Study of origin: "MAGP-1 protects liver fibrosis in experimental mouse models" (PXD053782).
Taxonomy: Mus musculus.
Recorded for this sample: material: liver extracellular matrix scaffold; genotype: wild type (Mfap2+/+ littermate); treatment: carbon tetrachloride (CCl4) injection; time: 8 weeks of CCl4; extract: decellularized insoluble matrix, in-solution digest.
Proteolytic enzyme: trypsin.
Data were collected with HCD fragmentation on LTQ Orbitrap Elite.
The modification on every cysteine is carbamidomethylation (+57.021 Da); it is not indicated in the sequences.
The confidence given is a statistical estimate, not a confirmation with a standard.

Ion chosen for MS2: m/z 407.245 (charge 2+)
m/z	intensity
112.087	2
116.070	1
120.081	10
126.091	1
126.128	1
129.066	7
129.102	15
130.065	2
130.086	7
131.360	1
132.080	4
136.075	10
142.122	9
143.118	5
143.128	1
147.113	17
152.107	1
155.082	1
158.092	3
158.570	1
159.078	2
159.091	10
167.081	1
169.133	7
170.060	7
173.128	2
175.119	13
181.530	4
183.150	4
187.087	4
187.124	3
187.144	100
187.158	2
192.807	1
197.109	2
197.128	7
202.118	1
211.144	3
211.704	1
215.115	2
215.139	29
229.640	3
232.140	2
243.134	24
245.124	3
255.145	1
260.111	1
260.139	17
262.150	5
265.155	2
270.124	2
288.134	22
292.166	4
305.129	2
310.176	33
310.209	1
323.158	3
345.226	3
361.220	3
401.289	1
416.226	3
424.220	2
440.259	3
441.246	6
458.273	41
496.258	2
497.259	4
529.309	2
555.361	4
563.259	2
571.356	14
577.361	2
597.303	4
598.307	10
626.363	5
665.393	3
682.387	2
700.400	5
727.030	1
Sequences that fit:
- LEIPVSR	0.99
Calculated mass: 812.4756 Da
Bond coverage: 6 of 6
Protein: Tight junction-associated protein 1 (Tjap1, Q9DCD5)
Position in protein: 23-29
What each peak is:
458.273: y4
215.139: a2
243.134: b2
571.356: y5
175.119: y1
441.246: y4-17
700.400: y6
262.150: y2
361.220: y3
158.092: y1-17
440.259: y4-18
229.640: y4^2+
245.124: y2-17
682.387: y6-18
112.087: Imm-R-17